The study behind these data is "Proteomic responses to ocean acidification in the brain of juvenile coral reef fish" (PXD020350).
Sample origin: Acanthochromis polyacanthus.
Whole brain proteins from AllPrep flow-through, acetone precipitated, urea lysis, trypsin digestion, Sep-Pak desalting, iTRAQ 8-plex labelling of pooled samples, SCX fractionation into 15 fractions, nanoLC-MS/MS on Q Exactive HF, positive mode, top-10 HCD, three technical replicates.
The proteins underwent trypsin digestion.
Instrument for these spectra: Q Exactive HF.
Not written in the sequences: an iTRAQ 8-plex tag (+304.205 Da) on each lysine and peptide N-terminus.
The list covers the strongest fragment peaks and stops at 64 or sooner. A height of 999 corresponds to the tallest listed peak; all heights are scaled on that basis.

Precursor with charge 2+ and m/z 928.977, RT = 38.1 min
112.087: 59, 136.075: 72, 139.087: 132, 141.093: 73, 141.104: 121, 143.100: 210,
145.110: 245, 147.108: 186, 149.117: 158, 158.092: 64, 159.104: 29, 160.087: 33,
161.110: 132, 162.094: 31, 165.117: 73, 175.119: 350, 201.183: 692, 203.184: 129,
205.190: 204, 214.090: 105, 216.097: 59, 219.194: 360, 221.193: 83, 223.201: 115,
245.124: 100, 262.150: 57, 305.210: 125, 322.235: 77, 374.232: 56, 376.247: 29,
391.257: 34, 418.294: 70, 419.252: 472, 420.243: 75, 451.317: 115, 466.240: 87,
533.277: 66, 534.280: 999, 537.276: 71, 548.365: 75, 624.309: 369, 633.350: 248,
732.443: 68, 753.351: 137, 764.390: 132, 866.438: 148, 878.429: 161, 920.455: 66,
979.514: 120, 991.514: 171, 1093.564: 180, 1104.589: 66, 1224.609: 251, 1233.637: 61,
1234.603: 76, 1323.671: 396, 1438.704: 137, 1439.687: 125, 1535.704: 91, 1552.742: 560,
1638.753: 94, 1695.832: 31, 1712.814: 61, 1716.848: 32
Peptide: NDVMNLLESAGFSR
Confidence in the match: confident, 99%
Lower-ranked matches: -
Modified residues: only the fixed ones
Elemental formula: C72[13C]7H129N22[15N]O26S
Bond coverage: 12 of 13
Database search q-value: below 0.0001
Stretches of unproven order: G11-F12
Ions assigned: {"112.087": "immonium R-17", "158.092": "y1-17", "175.119": "y1", "216.097": "internal-SAG", "245.124": "y2-17", "262.150": "y2", "305.210": "cleaved tag", "391.257": "a1", "419.252": "b1", "466.240": "y4", "534.280": "b2", "537.276": "y5", "624.309": "y6", "633.350": "b3", "753.351": "y7", "764.390": "b4", "866.438": "y8", "878.429": "b5", "920.455": "p-17(2+)", "979.514": "y9", "991.514": "b6", "1093.564": "y10", "1104.589": "b7", "1224.609": "y11", "1233.637": "b8", "1323.671": "y12", "1438.704": "y13"}